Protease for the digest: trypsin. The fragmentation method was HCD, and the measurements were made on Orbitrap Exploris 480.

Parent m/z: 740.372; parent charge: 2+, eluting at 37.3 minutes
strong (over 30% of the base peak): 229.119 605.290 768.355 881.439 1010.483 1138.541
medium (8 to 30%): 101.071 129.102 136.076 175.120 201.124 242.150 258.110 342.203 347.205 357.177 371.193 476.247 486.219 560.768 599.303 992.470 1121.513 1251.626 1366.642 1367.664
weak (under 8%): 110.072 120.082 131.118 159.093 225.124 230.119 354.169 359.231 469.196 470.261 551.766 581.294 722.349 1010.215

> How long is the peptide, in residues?
It has 12 residues.

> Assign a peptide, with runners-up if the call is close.
IDLQELYEETAR
Confidence in the match: 99%

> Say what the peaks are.
101.071 → Imm-Q
136.076 → Imm-Y
175.120 → y1
201.124 → a2
229.119 → b2
230.119 → b2+i
242.150 → LQ internal
258.110 → QE internal
342.203 → b3
347.205 → y3
357.177 → DLQ internal
371.193 → LQE internal
470.261 → b4
476.247 → y4
486.219 → DLQE internal
560.768 → y9-H2O(2+)
581.294 → b5-H2O
599.303 → b5
605.290 → y5
768.355 → y6
881.439 → y7
992.470 → y8-H2O
1010.483 → y8
1121.513 → y9-NH3
1138.541 → y9
1251.626 → y10
1366.642 → y11

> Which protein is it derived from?
Histidinol-phosphatase (SAMN02745219_00627, A0A1M6CBJ6, Desulfofundulus thermosubterraneus), residues 172 to 183.